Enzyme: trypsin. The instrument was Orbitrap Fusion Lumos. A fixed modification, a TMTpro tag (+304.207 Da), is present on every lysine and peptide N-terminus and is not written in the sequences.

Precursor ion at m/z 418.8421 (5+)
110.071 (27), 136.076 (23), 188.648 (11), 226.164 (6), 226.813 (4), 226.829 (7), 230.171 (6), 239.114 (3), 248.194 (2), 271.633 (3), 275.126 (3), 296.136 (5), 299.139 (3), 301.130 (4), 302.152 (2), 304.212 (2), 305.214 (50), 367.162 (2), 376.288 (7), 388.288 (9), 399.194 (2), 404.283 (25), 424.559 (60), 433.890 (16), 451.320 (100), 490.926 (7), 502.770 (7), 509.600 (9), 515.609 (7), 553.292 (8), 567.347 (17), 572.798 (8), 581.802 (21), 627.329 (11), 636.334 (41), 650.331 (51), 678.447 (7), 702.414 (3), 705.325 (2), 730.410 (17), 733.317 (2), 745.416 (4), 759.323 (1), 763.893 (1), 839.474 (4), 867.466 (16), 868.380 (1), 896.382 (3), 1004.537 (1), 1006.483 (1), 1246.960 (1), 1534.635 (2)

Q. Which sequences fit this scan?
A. VYYHHTGHIGGIK, 99%

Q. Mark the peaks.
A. 451.320 -> y1, 650.331 -> b8^2, 305.214 -> cleaved tag, 110.071 -> imm(H), 404.283 -> b1, 136.076 -> imm(Y), 581.802 -> b7^2, 567.347 -> b2, 730.410 -> b3, 433.890 -> b8^3, 867.466 -> b4, 509.600 -> b11^3, 572.798 -> b7-H2O^2, 553.292 -> b6^2, 376.288 -> a1, 502.770 -> b5^2, 678.447 -> y4, 226.164 -> y1^2, 296.136 -> int. HTG, 301.130 -> int. YH, 839.474 -> a4, 239.114 -> int. HT, 702.414 -> a3, 275.126 -> int. HH, 763.893 -> b11^2

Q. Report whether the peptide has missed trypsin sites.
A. No, none.

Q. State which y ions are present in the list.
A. y1 and y4.

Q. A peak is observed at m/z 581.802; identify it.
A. mz=581.802; ion=b7^2; description=the first 7 residues (VYYHHTG), charge 2+

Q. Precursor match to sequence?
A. theoretical_mz=418.8416; error=+1.1 ppm.